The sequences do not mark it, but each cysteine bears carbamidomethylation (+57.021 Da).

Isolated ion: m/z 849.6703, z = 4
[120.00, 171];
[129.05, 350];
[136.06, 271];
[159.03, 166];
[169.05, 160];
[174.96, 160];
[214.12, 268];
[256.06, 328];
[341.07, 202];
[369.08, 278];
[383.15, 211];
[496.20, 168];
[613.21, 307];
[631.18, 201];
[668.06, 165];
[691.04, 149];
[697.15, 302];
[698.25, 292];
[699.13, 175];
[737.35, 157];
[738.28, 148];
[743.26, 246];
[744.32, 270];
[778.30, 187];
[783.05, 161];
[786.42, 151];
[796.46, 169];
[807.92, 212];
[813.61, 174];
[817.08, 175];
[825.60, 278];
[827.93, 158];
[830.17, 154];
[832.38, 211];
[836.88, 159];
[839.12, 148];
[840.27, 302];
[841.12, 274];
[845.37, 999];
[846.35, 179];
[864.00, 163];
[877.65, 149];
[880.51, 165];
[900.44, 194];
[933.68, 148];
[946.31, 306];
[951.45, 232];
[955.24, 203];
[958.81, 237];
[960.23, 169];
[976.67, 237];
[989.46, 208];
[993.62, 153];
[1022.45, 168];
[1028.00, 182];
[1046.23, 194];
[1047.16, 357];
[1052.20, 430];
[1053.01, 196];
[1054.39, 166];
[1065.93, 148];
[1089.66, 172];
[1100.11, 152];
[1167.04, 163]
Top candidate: QLQEVQADRDANYHHLTSLETTFSDLHVK
P(correct): 90%
Modifications: none
Molecular formula: C147H227N43O50
Theoretical neutral mass: 3394.6542 Da
Intensity explained: 26%
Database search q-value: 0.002
Precursor neutral mass: 3394.652 Da
Stretches of unproven order: Q1-L2, Q3-V5, Q6-S18, L19-T21, F23-D25, H27-K29
Fragment annotation: imm F 120.00 | y1-18 129.05 | imm Y 136.06 | a2 214.12 | y3 383.15 | y4 496.20 | y7 845.37 | y7 iso1 846.35 | y24^3 933.68 | y8 946.31 | y27^3 1052.20 | b18^2 1054.39

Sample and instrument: Species listed for the study: Drosophila melanogaster and Homo sapiens. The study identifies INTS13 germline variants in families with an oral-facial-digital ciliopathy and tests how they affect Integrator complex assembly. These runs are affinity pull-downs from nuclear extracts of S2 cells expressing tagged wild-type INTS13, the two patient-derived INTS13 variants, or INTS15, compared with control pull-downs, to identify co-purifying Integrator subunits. The peptides result from digestion with trypsin. Measured on Orbitrap Fusion. MS2 resolution: low (0.5 m/z tolerance).